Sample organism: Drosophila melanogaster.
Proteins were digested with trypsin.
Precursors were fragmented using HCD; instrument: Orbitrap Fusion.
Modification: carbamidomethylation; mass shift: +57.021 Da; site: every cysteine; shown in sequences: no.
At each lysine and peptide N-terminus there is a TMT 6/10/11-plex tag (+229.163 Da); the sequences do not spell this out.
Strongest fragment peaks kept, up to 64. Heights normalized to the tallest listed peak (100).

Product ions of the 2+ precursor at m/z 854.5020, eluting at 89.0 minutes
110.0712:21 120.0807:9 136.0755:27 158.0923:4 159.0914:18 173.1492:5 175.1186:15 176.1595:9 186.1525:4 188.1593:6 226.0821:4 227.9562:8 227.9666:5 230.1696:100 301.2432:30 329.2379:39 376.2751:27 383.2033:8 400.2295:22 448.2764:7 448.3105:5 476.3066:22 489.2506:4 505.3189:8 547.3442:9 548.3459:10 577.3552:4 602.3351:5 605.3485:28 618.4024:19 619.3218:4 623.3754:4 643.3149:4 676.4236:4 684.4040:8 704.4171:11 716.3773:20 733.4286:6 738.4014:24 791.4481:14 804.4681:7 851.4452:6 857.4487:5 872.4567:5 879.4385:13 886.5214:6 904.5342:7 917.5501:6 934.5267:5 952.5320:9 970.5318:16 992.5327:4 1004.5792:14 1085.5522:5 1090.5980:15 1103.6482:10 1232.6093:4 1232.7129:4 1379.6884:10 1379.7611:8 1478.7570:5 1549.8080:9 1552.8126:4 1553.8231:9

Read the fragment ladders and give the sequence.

A neutral mass of 1706.989 Da follows from the precursor at m/z 854.5020 with charge 2+.

y-ion ladder, read starting at the C-terminus, from H2O plus a proton (19.018):
y1 376.2751: +357.2573 = K(+229.16)
y2 505.3189: +129.0438 = a mass that would fit E
y3 618.4024: +113.0835 = L/I
y4 733.4286: +115.0262 = D
y5 804.4681: +71.0395 = A
y6 917.5501: +113.0820 = L/I
y7 1004.5792: +87.0291 = S
y8 1103.6482: +99.0690 = V
y10 1379.7611: +276.1129 = a gap that fits E + F (order open)
End of the y ladder to MH+: 328.24 = V with the terminal +229.16

b series (read from the N-terminus; start 1.007, a proton):
b1 329.2379: +328.2306 = V with the terminal +229.16
b2 476.3066: +147.0687 = F
b3 605.3485: +129.0419 = E
b4 704.4171: +99.0686 = V
b5 791.4481: +87.0310 = S
b6 904.5342: +113.0861 = L/I
b 1090.5980: +186.0638 = a gap that fits W, or A + D, or E + G (order open)
Taking water and the last b ion from MH+ leaves 599.39 = unidentified residues

These singly charged ions give only part of the sequence: VFEVSLADL[129.0438 Da]K. I and L are not distinguished.

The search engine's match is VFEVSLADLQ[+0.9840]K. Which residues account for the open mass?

Q[+0.9840] accounts for the 129.0438 gap (calc. 129.043).
Whole peptide: calculated 1706.986 Da, measured 1706.989.

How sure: almost certain, 99%
What each peak is: y1 (376.2751) | y2 (505.3189) | y3 (618.4024) | y4 (733.4286) | y5 (804.4681) | y6 (917.5501) | y7 (1004.5792) | y8 (1103.6482) | y10 (1379.7611) | b1 (329.2379) | b2 (476.3066) | b3 (605.3485) | b4 (704.4171) | b5 (791.4481) | b6 (904.5342) | b8 (1090.5980) | b6-H2O (886.5214) | a1 (301.2432) | a2 (448.3105) | a3 (577.3552) | a4 (676.4236) | Imm-F (120.0807) | tag ion (230.1696)